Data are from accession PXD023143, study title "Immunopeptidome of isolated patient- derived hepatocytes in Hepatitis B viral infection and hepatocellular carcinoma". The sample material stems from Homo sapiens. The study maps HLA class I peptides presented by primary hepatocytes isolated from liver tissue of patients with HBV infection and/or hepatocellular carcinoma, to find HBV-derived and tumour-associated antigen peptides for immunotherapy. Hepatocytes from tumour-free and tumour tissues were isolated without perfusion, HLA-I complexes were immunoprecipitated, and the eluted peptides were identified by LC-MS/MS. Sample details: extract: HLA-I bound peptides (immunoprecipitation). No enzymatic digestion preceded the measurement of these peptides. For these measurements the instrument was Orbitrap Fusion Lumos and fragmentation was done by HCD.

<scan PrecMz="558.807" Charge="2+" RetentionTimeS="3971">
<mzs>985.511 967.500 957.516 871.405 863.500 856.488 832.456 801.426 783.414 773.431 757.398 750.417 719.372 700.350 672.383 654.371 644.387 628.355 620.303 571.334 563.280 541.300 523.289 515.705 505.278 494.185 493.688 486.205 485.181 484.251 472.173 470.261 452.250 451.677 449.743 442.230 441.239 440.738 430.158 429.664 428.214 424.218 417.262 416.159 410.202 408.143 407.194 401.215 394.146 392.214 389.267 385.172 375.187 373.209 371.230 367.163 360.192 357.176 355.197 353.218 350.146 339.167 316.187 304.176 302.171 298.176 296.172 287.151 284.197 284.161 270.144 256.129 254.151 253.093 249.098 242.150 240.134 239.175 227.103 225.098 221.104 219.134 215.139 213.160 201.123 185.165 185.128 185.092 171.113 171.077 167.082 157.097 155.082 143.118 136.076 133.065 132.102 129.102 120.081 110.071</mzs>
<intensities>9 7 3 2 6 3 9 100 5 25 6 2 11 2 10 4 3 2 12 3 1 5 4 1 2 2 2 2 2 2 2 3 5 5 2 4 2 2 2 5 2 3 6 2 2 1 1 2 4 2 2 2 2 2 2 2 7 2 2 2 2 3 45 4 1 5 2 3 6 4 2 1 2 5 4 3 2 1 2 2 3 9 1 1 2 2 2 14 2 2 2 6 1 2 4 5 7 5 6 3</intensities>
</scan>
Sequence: FRLPGTEPSL [99%]
Modifications: none | Monoisotopic mass: 1115.5975 Da | Explained intensity: 59% | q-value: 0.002 | Species: Homo sapiens | Neutral mass: 1115.599 Da
Annotation: 120.081: imm(F), 132.102: y1, 155.082: PG internal, 157.097: PS-CO internal, 167.082: PS-H2O internal, 185.092: PS internal, 201.123: y2-H2O, 219.134: y2, 227.103: EP internal, 256.129: PGT internal, 287.151: b2-NH3, 298.176: y3-H2O, 304.176: b2, 316.187: y3, 385.172: PGTE internal, 389.267: a3, 392.214: b7-H2O 2+, 401.215: b7 2+, 417.262: b3, 440.738: b8-H2O 2+, 441.239: b8-H2O 2+ M+1, 449.743: b8 2+, 484.251: b9-H2O 2+, 571.334: b5, 644.387: a6, 654.371: b6-H2O, 672.383: b6, 700.350: y7, 773.431: a7, 783.414: b7-H2O, 801.426: b7, 957.516: a9, 967.500: b9-H2O, 985.511: b9